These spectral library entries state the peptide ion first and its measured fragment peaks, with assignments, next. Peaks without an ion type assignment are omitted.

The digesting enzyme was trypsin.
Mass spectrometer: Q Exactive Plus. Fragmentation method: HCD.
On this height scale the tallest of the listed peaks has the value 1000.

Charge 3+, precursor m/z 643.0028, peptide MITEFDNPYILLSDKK
104.053  232 immonium M
120.081  301 immonium F
129.102  294 y1-H2O
130.086  89 y1-NH3
136.076  149 immonium Y
147.113  105 y1
199.180  74 int IL-CO
203.103  205 int TE-CO
213.087  118 int TE-H2O
217.137  1000 a2
227.175  59 int IL
231.097  248 int TE
233.128  102 int PY-CO
245.132  156 b2
261.123  80 int PY
275.208  151 y2
374.208  59 int PYI
377.146  52 int FDN
477.268  143 y4
590.352  109 y5
703.438  200 y6
816.516  107 y7
979.575  46 y8
1076.636  187 y9
1190.685  49 y10
P(correct): 99%